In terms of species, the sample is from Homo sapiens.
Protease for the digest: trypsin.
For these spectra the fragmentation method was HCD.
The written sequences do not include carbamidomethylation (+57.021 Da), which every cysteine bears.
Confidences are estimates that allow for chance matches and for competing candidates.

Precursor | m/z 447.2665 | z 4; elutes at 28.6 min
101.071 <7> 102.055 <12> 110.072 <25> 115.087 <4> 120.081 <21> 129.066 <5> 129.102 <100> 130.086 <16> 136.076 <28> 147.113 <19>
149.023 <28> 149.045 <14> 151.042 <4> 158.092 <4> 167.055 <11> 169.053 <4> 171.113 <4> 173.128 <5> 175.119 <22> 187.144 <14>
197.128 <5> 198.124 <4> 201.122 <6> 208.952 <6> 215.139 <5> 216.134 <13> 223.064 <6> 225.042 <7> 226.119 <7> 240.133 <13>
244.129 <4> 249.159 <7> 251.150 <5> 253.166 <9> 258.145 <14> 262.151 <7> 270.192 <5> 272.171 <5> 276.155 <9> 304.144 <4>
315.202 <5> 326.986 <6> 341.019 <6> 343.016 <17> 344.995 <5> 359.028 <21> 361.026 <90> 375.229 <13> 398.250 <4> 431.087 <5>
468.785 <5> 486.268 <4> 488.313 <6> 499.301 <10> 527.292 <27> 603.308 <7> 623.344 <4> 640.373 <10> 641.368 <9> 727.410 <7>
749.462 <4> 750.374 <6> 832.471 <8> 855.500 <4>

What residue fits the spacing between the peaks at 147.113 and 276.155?
It works out to 129.042, which fits glutamate (E) (residue mass 129.043).

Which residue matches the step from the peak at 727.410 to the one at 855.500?
Spacing 128.090 -> lysine (K), residue mass 128.095.

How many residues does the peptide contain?
Length: 15 residues.

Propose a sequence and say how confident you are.
LRQELSKVSKELVEK (confident)

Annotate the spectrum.
Q immonium 101.071
E immonium 102.055
y1-H2O 129.102
y1-NH3 130.086
y1 147.113
b2-NH3 253.166
y2-H2O 258.145
b2 270.192
y2 276.155
int SKV 315.202
y3 375.229
b3 398.250
b8-H2O²⁺ 468.785
y4 488.313
a4 499.301
b4 527.292
b5-NH3 623.344
b5 640.373
b11-NH3²⁺ 641.368
b6 727.410
y7 832.471
b7 855.500

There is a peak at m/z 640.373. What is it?
mz=640.373; ion=b5; description=the first 5 residues (LRQEL), charge 1+